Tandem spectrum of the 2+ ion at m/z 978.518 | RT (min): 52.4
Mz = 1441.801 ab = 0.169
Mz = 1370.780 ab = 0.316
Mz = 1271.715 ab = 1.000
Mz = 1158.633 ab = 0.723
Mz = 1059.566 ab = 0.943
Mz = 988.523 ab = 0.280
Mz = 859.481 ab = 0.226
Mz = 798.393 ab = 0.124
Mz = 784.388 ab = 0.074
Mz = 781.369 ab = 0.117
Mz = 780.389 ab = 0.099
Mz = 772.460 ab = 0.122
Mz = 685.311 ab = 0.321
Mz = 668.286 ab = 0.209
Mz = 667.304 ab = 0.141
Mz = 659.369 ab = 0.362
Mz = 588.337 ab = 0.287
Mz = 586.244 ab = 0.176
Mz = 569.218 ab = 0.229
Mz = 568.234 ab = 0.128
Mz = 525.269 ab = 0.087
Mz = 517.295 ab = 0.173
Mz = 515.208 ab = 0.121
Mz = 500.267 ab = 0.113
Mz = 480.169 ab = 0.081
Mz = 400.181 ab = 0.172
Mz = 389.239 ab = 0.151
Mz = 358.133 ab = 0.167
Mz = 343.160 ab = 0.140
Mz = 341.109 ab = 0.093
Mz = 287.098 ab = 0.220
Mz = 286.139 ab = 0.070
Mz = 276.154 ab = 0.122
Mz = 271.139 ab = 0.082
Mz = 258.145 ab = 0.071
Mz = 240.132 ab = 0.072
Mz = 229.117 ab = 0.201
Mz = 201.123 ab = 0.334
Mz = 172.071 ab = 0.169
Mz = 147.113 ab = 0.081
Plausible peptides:
#1 DLNGDAVLVAESIAAQIEK (0.99)
Formula: C84H142N22O31; Calculated monoisotopic mass: 1955.0211 Da; Bonds covered: 17 of 18; Measured neutral mass: 1955.021 Da; Order not shown by the fragments: D1-L2
Annotated peaks:
Mz = 1441.801 ab = 0.169 annotation = y14
Mz = 1370.780 ab = 0.316 annotation = y13
Mz = 1271.715 ab = 1.000 annotation = y12
Mz = 1158.633 ab = 0.723 annotation = y11
Mz = 1059.566 ab = 0.943 annotation = y10
Mz = 988.523 ab = 0.280 annotation = y9
Mz = 859.481 ab = 0.226 annotation = y8
Mz = 798.393 ab = 0.124 annotation = b8
Mz = 784.388 ab = 0.074 annotation = ?
Mz = 781.369 ab = 0.117 annotation = b8-NH3
Mz = 780.389 ab = 0.099 annotation = b8-H2O
Mz = 772.460 ab = 0.122 annotation = y7
Mz = 685.311 ab = 0.321 annotation = b7
Mz = 668.286 ab = 0.209 annotation = b7-NH3
Mz = 667.304 ab = 0.141 annotation = b7-H2O
Mz = 659.369 ab = 0.362 annotation = y6
Mz = 588.337 ab = 0.287 annotation = y5
Mz = 586.244 ab = 0.176 annotation = b6
Mz = 569.218 ab = 0.229 annotation = b6-NH3
Mz = 568.234 ab = 0.128 annotation = b6-H2O
Mz = 525.269 ab = 0.087 annotation = ?
Mz = 517.295 ab = 0.173 annotation = y4
Mz = 515.208 ab = 0.121 annotation = b5
Mz = 500.267 ab = 0.113 annotation = y4-NH3
Mz = 480.169 ab = 0.081 annotation = ?
Mz = 400.181 ab = 0.172 annotation = b4
Mz = 389.239 ab = 0.151 annotation = y3
Mz = 358.133 ab = 0.167 annotation = int(NGDA)
Mz = 343.160 ab = 0.140 annotation = b3
Mz = 341.109 ab = 0.093 annotation = ?
Mz = 287.098 ab = 0.220 annotation = int(NGD)
Mz = 286.139 ab = 0.070 annotation = int(DAV)
Mz = 276.154 ab = 0.122 annotation = y2
Mz = 271.139 ab = 0.082 annotation = int(AAQ)
Mz = 258.145 ab = 0.071 annotation = y2-H2O
Mz = 240.132 ab = 0.072 annotation = ?
Mz = 229.117 ab = 0.201 annotation = b2
Mz = 201.123 ab = 0.334 annotation = a2
Mz = 172.071 ab = 0.169 annotation = int(NG)
Mz = 147.113 ab = 0.081 annotation = y1

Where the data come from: Protein cleavage by trypsin. Data were collected with HCD fragmentation on Q Exactive HF.